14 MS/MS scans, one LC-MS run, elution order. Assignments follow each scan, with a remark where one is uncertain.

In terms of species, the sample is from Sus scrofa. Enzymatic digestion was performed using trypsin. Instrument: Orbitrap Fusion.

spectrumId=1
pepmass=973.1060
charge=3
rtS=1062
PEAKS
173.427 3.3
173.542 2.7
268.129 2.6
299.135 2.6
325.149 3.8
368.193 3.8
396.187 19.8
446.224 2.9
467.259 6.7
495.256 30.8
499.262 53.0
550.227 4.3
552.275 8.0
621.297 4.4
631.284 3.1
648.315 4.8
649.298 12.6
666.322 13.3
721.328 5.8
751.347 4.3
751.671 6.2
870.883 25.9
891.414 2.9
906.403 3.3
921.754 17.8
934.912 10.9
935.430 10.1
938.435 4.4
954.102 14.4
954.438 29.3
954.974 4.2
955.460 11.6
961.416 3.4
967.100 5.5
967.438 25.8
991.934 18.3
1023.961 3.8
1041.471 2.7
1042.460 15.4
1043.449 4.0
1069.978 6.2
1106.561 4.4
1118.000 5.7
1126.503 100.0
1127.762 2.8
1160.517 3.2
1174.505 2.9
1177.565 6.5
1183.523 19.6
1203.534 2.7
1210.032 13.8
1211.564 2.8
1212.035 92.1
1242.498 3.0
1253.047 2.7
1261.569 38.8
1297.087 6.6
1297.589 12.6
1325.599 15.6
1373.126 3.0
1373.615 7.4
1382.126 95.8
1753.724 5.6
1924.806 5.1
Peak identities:
y(5) 499.262
y(11) 1042.460
y(15)++ 721.328
y(18)++ +P[+15.9949]GE 870.883
y(19)++ +A 906.403
y(20)++ +G 934.912
y(21)++ +N 991.934
y(22)++ +V 1041.471
y(23)++ +G 1069.978
y(24)++ +P[+15.9949] 1126.503
y(25)++ +N 1183.523
y(26)++ +G 1212.035
y(27)++ +V 1261.569
y(28)++ +A 1297.087
y(29)++ +G 1325.599
y(30)++ +P[+15.9949] 1382.126
y(30)+++ 921.754
y(31)+++ +P 954.102
b(3) +GPP[+15.9949] 268.129
b(4) +G 325.149
b(5) +A 396.187
b(6) +V 495.256
b(7) +G 552.275
b(8) +N 666.322
b(14) 1177.565
b(21)++ 938.435
b(23)++ +GN 1023.961
b(27)++ 1210.032
y(6)-NH3++ 299.135
y(24)-NH3++ 1118.000
y(26)-NH3++ 1203.534
y(27)-NH3++ 1253.047
y(30)-H2O++ 1373.126
y(30)-NH3++ 1373.615
b(8)-H2O 648.315
b(8)-NH3 649.298
a(5) 368.193
a(6) 467.259
p-H2O+++ 967.100
p-NH3+++ 967.438
y(31)+++ isotope 954.438
y(28)++ isotope 1297.589
Peptide call: GPP[+15.9949]GAVGNP[+15.9949]GVNGAP[+15.9949]GEAGRDGNP[+15.9949]GSDGPP[+15.9949]GR, 70%

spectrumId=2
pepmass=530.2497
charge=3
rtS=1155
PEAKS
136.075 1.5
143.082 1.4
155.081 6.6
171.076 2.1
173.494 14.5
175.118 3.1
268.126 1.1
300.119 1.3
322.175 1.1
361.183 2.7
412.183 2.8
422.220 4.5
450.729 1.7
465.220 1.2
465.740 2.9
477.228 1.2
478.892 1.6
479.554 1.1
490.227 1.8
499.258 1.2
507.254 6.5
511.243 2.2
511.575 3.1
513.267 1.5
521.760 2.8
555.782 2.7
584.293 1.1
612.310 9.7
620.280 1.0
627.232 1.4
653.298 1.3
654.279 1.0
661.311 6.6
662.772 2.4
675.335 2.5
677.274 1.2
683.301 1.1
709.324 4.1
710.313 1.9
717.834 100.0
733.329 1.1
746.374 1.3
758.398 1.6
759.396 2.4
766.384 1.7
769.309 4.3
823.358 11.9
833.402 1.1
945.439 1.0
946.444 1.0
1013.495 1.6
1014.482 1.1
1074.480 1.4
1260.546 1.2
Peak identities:
y(1) +R 175.118
y(3) +GE 361.183
y(4) +E 490.227
y(6) +GY 710.313
y(7) +P[+15.9949] 823.358
y(7)++ 412.183
y(12)++ 661.311
y(13)++ +P[+15.9949] 717.834
y(13)+++ 478.892
y(14)+++ +P 511.243
b(2) +GP 155.081
b(3) +P[+15.9949] 268.126
b(8) 766.384
y(13)-NH3++ 709.324
internal-P[+15.9949]G-CO 143.082
internal-P[+15.9949]G 171.076
internal-P[+15.9949]GLRGD 612.310
imm Y 136.075
y(14)+++ isotope 511.575
Peptide call: GPP[+15.9949]GLRGDP[+15.9949]GYEGER, 90%
Error: -0.3 ppm
Share of listed intensity explained: 69%
Order taken from the database: G4-D8, G10-Y11, G13-E14

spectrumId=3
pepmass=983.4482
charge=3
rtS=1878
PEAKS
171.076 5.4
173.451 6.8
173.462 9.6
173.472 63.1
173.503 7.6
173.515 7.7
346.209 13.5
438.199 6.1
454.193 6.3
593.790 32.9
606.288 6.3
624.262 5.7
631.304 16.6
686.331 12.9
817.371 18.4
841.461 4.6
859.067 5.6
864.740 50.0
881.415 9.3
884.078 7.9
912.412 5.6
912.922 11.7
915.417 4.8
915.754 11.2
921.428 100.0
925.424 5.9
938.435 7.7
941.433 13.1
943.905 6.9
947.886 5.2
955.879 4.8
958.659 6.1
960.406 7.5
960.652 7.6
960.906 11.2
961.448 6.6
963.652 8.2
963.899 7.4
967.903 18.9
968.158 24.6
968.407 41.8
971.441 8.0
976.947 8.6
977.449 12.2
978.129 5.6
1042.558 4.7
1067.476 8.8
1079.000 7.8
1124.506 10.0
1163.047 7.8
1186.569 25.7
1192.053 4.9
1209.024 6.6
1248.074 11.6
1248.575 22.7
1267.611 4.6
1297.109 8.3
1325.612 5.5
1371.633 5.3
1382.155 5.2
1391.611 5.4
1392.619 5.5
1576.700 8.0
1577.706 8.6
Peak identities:
y(4) 346.209
y(7) +P[+15.9949]GD 631.304
y(9) +GE 817.371
y(13) 1186.569
y(13)++ 593.790
y(15) +GQ 1371.633
y(15)++ 686.331
y(20)++ 912.922
y(21)++ +G 941.433
y(22)++ +A 976.947
y(24)++ +GF 1079.000
y(26)++ +PA 1163.047
y(28)++ +P[+15.9949]G 1248.074
y(31)+++ +P[+15.9949]GP 921.428
b(5) 454.193
b(7) +P[+15.9949]G 624.262
b(12) 1067.476
b(13) +G 1124.506
b(16) +PP[+15.9949]G 1391.611
b(18) +AD 1577.706
b(32)-H2O++ 1392.619
p-H2O+++ 977.449
internal-P[+15.9949]GPP[+15.9949]G 438.199
y(28)++ isotope 1248.575
Peptide call: GEP[+15.9949]GPP[+15.9949]GPAGFAGPP[+15.9949]GADGQP[+15.9949]GAKGEP[+15.9949]GDAGAK, 35%

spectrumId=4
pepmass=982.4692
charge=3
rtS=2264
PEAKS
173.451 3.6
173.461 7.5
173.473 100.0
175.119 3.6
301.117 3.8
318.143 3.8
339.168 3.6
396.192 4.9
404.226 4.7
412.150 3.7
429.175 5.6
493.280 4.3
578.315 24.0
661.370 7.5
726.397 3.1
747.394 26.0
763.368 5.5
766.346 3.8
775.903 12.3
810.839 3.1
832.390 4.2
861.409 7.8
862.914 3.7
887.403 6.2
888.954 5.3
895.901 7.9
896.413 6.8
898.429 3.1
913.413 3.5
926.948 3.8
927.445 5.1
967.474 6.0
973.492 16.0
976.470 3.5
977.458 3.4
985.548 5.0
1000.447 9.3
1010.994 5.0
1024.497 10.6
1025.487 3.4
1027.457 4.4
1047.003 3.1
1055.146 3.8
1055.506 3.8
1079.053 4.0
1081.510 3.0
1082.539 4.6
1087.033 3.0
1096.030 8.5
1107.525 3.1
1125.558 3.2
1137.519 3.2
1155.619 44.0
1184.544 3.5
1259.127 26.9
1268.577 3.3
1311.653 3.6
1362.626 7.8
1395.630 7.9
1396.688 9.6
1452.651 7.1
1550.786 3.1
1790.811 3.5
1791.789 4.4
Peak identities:
y(1) +R 175.119
y(4) +TGA 404.226
y(7) +SGI 661.370
y(11) 985.548
y(11)++ 493.280
y(13) +P[+15.9949]G 1155.619
y(13)++ 578.315
y(17)++ 747.394
y(18) +G 1550.786
y(18)++ 775.903
y(22)++ 973.492
y(28)++ 1259.127
b(4) 301.117
b(5) +Q 429.175
b(10) 913.413
b(11) +S 1000.447
b(15) 1395.630
b(16) +G 1452.651
b(20) 1790.811
b(20)++ 895.901
b(5)-NH3 412.150
b(17)-H2O++ 766.346
b(20)-NH3++ 887.403
p-H2O+++ 976.470
internal-PP[+15.9949]GA 339.168
internal-P[+15.9949]GPQ 396.192
Peptide call: GDAGQP[+15.9949]GEKGSP[+15.9949]GPQGPP[+15.9949]GAP[+15.9949]GPGGISGITGAR, 35%

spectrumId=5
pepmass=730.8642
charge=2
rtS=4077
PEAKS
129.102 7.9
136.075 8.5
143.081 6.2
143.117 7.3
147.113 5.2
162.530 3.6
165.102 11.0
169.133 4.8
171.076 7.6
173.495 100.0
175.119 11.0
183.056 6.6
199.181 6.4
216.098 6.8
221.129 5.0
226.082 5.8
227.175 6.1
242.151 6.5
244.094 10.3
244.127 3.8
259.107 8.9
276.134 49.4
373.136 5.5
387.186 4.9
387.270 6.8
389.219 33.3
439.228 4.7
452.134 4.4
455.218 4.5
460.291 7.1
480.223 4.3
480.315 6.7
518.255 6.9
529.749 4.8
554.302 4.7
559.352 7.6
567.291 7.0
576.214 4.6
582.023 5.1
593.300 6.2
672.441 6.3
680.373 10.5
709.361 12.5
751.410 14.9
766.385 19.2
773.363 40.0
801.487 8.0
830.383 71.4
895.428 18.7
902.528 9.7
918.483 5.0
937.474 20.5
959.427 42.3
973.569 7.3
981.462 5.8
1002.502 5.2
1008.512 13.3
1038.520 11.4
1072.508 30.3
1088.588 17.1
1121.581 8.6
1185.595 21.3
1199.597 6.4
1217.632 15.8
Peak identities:
y(1) +R 175.119
y(7) 773.363
y(7)++ 387.186
y(8) +G 830.383
y(9) +E 959.427
y(9)++ 480.223
y(10) +L 1072.508
y(11) +L 1185.595
y(11)++ 593.300
b(2) +FQ 276.134
b(3) +L 389.219
y(7)-CH4SO 709.361
y(8)-CH4SO 766.385
y(9)-CH4SO 895.428
y(10)-CH4SO 1008.512
b(2)-NH3 259.107
Peptide call: FQLLEGPPEAM[+15.9949]GR, 45%; FQLLEGP[+15.9949]PEAMGR, 15%; FQLLEGPP[+15.9949]EAMGR, 15%
Too few site-determining ions to place the modification firmly.

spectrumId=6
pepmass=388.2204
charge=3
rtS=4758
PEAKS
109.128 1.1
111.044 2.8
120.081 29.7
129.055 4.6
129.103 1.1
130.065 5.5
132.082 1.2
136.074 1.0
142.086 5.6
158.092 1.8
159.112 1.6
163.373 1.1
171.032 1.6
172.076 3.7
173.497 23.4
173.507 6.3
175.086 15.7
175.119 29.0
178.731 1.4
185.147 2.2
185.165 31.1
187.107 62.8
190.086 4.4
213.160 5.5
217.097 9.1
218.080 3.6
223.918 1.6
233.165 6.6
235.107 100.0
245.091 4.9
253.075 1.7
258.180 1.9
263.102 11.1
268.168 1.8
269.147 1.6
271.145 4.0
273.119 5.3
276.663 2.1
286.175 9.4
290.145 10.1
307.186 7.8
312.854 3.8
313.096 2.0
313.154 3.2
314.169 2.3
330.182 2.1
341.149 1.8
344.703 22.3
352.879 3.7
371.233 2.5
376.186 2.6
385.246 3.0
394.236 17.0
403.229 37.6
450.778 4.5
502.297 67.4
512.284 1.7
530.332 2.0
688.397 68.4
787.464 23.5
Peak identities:
y(1) +R 175.119
y(2) +D 290.145
y(3) +I 403.229
y(4) +V 502.297
y(5) +K[+58.0055] 688.397
y(5)++ 344.703
y(6) +V 787.464
y(6)++ 394.236
y(7)++ +I 450.778
b(2) +DF 263.102
b(3) +I 376.186
y(1)-NH3 158.092
y(2)-NH3 273.119
b(2)-H2O 245.091
a(2) 235.107
internal-IV-CO 185.165
internal-IV 213.160
internal-VK[+58.0055]-CO 258.180
internal-VK[+58.0055] 286.175
internal-VK[+58.0055]V 385.246
imm F 120.081
Peptide call: DFIVK[+58.0055]VIDR, 75%

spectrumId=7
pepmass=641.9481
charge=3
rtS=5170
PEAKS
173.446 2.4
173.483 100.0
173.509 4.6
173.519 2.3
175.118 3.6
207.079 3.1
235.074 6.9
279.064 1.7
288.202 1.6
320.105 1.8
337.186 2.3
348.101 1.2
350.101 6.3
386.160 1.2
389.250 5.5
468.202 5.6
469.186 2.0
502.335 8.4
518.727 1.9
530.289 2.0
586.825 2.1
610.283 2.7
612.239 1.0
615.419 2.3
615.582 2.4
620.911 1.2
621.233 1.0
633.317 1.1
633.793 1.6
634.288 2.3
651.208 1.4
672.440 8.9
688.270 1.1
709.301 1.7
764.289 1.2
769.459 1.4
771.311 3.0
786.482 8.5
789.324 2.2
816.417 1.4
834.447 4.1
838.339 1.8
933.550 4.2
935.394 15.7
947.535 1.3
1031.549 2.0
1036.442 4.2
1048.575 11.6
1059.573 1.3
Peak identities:
y(1) +R 175.118
y(2) +I 288.202
y(5) +M[+31.9898]C[+58.0055]P 709.301
y(6) +E 838.339
y(7) +P 935.394
y(7)++ 468.202
y(8) +T 1036.442
y(8)++ 518.727
b(2) +C[+58.0055]W 348.101
b(6) 688.270
b(7) +T 789.324
b(7)-H2O 771.311
a(2) 320.105
Peptide call: C[+58.0055]WSPGVTVTPEM[+31.9898]C[+58.0055]PIR, 90%
Error: +0.6 ppm
Share of listed intensity explained: 17%
Order taken from the database: C1-W2, S3-V6, M12-P14

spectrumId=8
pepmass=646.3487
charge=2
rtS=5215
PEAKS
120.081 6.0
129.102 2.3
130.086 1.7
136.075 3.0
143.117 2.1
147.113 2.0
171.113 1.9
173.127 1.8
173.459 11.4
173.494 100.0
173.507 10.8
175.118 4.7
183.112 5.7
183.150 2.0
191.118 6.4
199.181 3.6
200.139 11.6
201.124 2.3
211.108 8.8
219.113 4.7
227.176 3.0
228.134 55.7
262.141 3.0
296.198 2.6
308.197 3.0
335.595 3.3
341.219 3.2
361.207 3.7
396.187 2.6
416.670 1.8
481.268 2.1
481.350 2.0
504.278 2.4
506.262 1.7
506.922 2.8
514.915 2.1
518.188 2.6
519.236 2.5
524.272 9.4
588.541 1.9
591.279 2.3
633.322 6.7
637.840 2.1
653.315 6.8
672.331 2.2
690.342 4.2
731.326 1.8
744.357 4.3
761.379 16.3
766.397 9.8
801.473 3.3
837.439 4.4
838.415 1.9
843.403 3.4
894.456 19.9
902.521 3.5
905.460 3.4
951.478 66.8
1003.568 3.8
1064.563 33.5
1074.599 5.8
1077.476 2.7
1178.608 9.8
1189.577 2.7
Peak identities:
y(1) +K 147.113
y(2) +S[+27.9949] 262.141
y(3) +V 361.207
y(4) +Y 524.272
y(5) +E 653.315
y(6) +L 766.397
y(7) +A 837.439
y(8) +G 894.456
y(9) +G 951.478
y(10) +I 1064.563
y(11) +N 1178.608
b(2) +IN 228.134
b(3) +I 341.219
y(1)-H2O 129.102
y(1)-NH3 130.086
y(4)-H2O 506.262
b(2)-NH3 211.108
a(2) 200.139
p-NH3++ 637.840
internal-IG-CO 143.117
internal-IG 171.113
imm Y 136.075
Peptide call: INIGGALEYVS[+27.9949]K, 90%
Error: +0.7 ppm
Share of listed intensity explained: 50%
Order taken from the database: none

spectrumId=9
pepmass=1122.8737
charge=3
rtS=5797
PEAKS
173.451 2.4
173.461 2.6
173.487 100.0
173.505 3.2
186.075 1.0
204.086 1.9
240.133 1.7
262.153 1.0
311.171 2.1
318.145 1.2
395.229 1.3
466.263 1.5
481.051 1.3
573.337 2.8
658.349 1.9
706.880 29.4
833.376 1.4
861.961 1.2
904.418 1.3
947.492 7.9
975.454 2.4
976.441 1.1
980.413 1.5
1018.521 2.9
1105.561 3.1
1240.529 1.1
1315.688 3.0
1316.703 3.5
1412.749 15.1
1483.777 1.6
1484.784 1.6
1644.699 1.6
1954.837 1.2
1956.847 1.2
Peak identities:
y(2) +SR 262.153
y(5) +PTI 573.337
y(8) +PNY 947.492
y(9) +A 1018.521
y(10) +S 1105.561
y(12) +PL 1315.688
y(12)++ 658.349
y(13) +P 1412.749
y(13)++ 706.880
y(14) +A 1483.777
y(17)++ +PAA 861.961
b(3) +GPY 318.145
b(9) 980.413
b(11) +PY 1240.529
b(15) 1644.699
b(19) 1954.837
internal-PAA 240.133
internal-PAAA 311.171
internal-PPLS 395.229
internal-PPLSA 466.263
y(12) isotope 1316.703
y(14) isotope 1484.784
Peptide call: GPYSNPYSNPYSGPYPAAAPPLSAPNYPTISR, 90%
Error: -0.0 ppm
Share of listed intensity explained: 42%
Order taken from the database: G1-Y3, S4-N9, P10-Y11, S12-Y15, P16-A18, P21-L22, P25-Y27, P28-I30, S31-R32

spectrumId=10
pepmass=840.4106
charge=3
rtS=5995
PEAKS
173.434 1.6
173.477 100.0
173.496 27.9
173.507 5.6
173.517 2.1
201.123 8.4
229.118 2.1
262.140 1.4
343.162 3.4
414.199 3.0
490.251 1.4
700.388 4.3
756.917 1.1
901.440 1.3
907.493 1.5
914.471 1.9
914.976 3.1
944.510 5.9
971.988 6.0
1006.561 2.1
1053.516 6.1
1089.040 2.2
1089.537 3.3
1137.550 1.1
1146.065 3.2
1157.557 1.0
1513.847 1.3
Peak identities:
y(2) +DK 262.140
y(4) +ID 490.251
y(6) +PI 700.388
y(8) +PF 944.510
y(13)++ 756.917
y(16)++ +GEE 914.471
y(17)++ +N[+0.9840] 971.988
y(18)++ +Y 1053.516
y(19)++ +A 1089.040
y(20)++ +N 1146.065
b(2) +DI 229.118
b(3) +N 343.162
b(4) +A 414.199
y(20)-NH3++ 1137.550
a(2) 201.123
y(16)++ isotope 914.976
y(19)++ isotope 1089.537
Peptide call: DINAYN[+0.9840]GEEPKETLPFPIIDDK, 85%
Error: -0.6 ppm
Share of listed intensity explained: 29%
Order taken from the database: D1-I2, G7-E9, P10-L14, P15-F16, P17-I18, I19-D20, D21-K22

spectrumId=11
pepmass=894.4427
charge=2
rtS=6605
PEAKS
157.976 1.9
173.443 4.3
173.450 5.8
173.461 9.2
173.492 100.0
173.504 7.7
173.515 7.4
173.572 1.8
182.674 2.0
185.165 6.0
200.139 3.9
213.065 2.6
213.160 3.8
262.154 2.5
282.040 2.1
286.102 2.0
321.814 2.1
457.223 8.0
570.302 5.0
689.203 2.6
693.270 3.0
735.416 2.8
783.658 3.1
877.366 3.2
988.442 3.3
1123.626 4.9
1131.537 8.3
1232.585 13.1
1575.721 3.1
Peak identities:
y(4) 570.302
y(9) 1131.537
y(10) +T 1232.585
y(13) +EDV 1575.721
b(2) +VL 213.160
b(4) +ED 457.223
a(2) 185.165
Peptide call: VLEDVTGEEFVLFM[+31.9898]K, 40%

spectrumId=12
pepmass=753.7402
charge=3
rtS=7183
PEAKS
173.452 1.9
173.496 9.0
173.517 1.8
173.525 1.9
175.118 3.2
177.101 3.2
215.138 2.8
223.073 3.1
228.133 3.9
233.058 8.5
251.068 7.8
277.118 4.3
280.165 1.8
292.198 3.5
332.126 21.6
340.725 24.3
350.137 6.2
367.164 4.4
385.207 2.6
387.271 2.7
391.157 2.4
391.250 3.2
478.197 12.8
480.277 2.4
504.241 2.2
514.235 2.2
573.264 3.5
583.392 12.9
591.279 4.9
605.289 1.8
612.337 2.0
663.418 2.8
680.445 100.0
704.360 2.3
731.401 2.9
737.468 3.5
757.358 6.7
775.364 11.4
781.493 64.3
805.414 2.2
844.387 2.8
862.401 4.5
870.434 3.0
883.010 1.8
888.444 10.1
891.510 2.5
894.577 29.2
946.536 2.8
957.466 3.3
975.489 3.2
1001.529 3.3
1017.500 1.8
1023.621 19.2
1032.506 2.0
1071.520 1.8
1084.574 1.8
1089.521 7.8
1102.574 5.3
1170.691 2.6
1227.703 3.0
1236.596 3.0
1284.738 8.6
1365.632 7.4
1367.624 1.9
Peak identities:
y(1) +R 175.118
y(3) +VL 387.271
y(5) +PV 583.392
y(5)++ 292.198
y(6) +P 680.445
y(6)++ 340.725
y(7) +T 781.493
y(7)++ 391.250
y(8) +I 894.577
y(9) +E 1023.621
y(10) +F 1170.691
y(11) +G 1227.703
y(12) +G 1284.738
y(17)++ 891.510
b(2) +M[+31.9898]S 251.068
b(3) +V 350.137
b(4) +Q 478.197
b(7) +PTV 775.364
b(8) +S 862.401
b(9) +L 975.489
b(10) +G 1032.506
b(11) +G 1089.521
b(12) +F 1236.596
b(13) +E 1365.632
y(6)-NH3 663.418
y(17)-NH3++ 883.010
y(18)-H2O++ 946.536
b(2)-H2O 233.058
b(3)-H2O 332.126
b(7)-H2O 757.358
b(8)-H2O 844.387
b(9)-H2O 957.466
b(11)-H2O 1071.520
a(2) 223.073
internal-IT 215.138
internal-VQ 228.133
internal-FE 277.118
internal-PTVS 385.207
Peptide call: M[+31.9898]SVQPTVSLGGFEITPPVVLR, 90%
Error: +0.3 ppm
Share of listed intensity explained: 83%
Order taken from the database: M1-S2, P5-V7, P17-V18, V19-L20

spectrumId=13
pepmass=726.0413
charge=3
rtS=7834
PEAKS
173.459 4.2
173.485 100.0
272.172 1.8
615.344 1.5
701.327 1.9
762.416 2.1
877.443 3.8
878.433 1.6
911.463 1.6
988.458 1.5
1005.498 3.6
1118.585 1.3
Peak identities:
y(2) +PR 272.172
y(5) +ETL 615.344
y(6) +F 762.416
y(7) +D 877.443
y(8) +Q 1005.498
y(9) +I 1118.585
b(6) 701.327
b(8) +PI 911.463
Peptide call: LSW[+31.9898]PNAPIFIQDFETLPR, 35%

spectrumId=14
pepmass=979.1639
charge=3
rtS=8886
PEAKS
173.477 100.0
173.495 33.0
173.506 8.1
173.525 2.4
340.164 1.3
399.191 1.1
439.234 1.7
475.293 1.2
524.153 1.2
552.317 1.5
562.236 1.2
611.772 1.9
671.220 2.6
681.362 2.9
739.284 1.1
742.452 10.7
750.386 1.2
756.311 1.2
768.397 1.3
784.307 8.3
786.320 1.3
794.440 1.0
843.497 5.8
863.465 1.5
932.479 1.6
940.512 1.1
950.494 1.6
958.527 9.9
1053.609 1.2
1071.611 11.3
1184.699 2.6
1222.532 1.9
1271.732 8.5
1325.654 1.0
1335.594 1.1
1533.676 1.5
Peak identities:
y(5) 475.293
y(8) +PGI 742.452
y(9) +T 843.497
y(10) +D 958.527
y(11) +I 1071.611
y(12) +I 1184.699
y(13) +S 1271.732
b(5) 671.220
b(6) +L 784.307
b(10) 1222.532
y(10)-H2O 940.512
y(11)-H2O 1053.609
b(13)-H2O 1533.676
a(6) 756.311
internal-PNQ 340.164
internal-PNQV 439.234
internal-M[+31.9898]C[+58.0055]AQ 524.153
internal-PNQVL 552.317
internal-PNQVLE 681.362
Peptide call: FM[+31.9898]C[+58.0055]AQLPNQVLESISIIDTPGILSGAK, 40%